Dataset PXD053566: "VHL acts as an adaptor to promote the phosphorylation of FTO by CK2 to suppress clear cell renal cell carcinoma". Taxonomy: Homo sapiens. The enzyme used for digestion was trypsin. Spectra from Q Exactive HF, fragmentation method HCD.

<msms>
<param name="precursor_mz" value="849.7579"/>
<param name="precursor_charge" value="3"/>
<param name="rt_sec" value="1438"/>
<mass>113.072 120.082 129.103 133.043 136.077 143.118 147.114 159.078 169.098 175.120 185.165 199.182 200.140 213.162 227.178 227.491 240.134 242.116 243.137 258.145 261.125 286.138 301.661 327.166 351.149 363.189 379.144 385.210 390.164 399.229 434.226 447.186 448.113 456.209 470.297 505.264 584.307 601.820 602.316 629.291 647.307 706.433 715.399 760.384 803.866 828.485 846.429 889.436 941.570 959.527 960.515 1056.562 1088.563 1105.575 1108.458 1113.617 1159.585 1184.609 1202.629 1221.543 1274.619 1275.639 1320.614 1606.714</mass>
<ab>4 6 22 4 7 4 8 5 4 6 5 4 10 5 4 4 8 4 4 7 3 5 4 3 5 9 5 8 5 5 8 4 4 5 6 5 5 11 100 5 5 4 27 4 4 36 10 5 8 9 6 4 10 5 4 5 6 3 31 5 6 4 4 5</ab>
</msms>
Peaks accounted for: 147.114 (y(1) +K), 363.189 (y(3) +SE), 434.226 (y(4) +A), 505.264 (y(5) +A), 602.316 (y(6) +P), 301.661 (y(6)(2+)), 715.399 (y(7) +I), 828.485 (y(8) +L), 941.570 (y(9) +I), 1113.617 (y(10) +D[Carbamidomethyl]), 200.140 (b(2) +AK), 846.429 (b(8)), 959.527 (b(9) +L), 1088.563 (b(10) +E), 1274.619 (b(12) +AD), 1606.714 (b(14) +C[Carbamidomethyl]D[Carbamidomethyl]), 803.866 (b(14)(2+)), 129.103 (y(1)-H2O), 258.145 (y(2)-H2O), 584.307 (y(6)-H2O), 629.291 (b(6)-NH3), 159.078 (int. AS), 169.098 (int. PA), 199.182 (int. IL-CO), 227.178 (int. IL), 240.134 (int. PAA), 243.137 (int. LE), 261.125 (int. PY), 286.138 (int. D[Carbamidomethyl]I), 327.166 (int. PAAS), 447.186 (int. PYEG), 448.113 (int. DC[Carbamidomethyl]D[Carbamidomethyl]), 456.209 (int. PAASE), 647.307 (int. PYEGSI), 133.043 (C(cam) immonium), 136.077 (Y immonium)
Leading candidate: AKPYEGSILEADC[Carbamidomethyl]D[Carbamidomethyl]ILIPAASEK - very likely, 90%
Mods: carbamidomethylation on C13 and carbamidomethylation on D14 | Precursor mass error: -2.2 ppm | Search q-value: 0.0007 | Taxon: Homo sapiens